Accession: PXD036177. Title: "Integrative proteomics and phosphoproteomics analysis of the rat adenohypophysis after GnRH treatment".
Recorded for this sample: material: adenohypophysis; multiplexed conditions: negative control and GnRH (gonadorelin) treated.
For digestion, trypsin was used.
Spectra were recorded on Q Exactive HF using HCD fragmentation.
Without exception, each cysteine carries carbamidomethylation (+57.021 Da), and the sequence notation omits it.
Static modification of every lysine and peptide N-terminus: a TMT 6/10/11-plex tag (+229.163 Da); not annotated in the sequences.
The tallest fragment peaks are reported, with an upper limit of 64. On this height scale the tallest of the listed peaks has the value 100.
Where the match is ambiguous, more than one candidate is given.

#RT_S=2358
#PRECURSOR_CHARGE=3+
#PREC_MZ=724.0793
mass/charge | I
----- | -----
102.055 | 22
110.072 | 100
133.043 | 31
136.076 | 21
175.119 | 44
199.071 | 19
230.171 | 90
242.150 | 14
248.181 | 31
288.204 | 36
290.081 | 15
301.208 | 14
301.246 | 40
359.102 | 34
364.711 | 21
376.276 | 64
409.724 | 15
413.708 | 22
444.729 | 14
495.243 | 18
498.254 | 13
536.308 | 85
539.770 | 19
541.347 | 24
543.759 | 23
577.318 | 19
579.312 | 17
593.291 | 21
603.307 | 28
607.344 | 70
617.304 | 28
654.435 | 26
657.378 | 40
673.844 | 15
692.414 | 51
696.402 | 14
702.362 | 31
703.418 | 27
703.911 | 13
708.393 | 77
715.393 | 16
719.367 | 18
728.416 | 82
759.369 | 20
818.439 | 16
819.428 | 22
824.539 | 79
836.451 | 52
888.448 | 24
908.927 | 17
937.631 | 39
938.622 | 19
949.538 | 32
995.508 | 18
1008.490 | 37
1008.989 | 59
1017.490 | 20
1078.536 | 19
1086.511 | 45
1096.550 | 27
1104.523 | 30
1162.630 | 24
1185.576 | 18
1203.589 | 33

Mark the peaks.
175.119 is y1 +R, 288.204 is y2 +I, 541.347 is y5 +GPV, 654.435 is y6 +L, 824.539 is y8 +GI, 937.631 is y9 +L, 995.508 is b6, 498.254 is b6(2+), 1096.550 is b7 +T, 617.304 is b8(2+) +H, 673.844 is b9(2+) +L, 702.362 is b10(2+) +G, 1078.536 is b7-H2O, 539.770 is b7-H2O(2+), 102.055 is immonium E, 110.072 is immonium H, 230.171 is whole tag

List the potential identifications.
1) LHQEEETHLGILGPVIR | 0.99

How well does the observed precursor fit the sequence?
The error is +2.4 ppm, given a calculated m/z of 724.0776.

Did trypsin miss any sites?
No missed cleavages.

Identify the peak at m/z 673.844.
The signal at m/z 673.844 is annotated b9(2+): the first 9 residues (LHQEEETHL), charge 2+.